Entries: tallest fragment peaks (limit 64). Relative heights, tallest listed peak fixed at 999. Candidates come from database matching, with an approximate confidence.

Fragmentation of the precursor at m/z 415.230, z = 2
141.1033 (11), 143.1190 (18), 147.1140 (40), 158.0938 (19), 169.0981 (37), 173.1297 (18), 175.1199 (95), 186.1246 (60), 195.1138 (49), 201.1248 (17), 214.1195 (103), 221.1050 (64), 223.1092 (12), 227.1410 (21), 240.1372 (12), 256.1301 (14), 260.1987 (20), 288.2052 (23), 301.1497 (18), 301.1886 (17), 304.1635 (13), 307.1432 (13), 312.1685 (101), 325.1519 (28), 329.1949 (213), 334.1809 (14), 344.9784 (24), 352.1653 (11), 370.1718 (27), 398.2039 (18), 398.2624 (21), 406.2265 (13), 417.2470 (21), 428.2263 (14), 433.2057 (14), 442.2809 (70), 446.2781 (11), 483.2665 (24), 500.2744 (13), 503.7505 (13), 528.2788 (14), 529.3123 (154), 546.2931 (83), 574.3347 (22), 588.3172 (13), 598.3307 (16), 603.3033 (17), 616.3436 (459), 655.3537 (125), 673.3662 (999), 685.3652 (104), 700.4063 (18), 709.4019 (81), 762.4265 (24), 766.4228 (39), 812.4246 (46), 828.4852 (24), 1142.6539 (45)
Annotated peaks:
| m/z | ion |
|---|---|
| 175.1199 | y1 +R |
| 329.1949 | y3 +PG |
| 442.2809 | y4 +L |
| 529.3123 | y5 +S |
| 616.3436 | y6 +S |
| 673.3662 | y7 +G |
| 214.1195 | b2 +(+57.02)-VG |
| 301.1497 | b3 +S |
| 158.0938 | y1-NH3 |
| 312.1685 | y3-NH3 |
| 370.1718 | b4-H2O |
| 186.1246 | a2 |
| 406.2265 | precursor-H2O^2 |
| 173.1297 | int. SL-CO |
| 201.1248 | int. SL |
Match: (+57.02)-VGSSLPGR (confidence 85%)
Modifications: carbamidomethylation on the N-terminus
Intensity explained: 65%
Backbone bonds with an ion: 6 of 7
Source protein: Basement membrane-specific heparan sulfate proteoglycan core protein (HSPG2, P98160)
Position in protein: 3335-3342
Organism: Homo sapiens

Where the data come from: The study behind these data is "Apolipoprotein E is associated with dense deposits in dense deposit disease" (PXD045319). Species: Homo sapiens. The digesting enzyme was trypsin.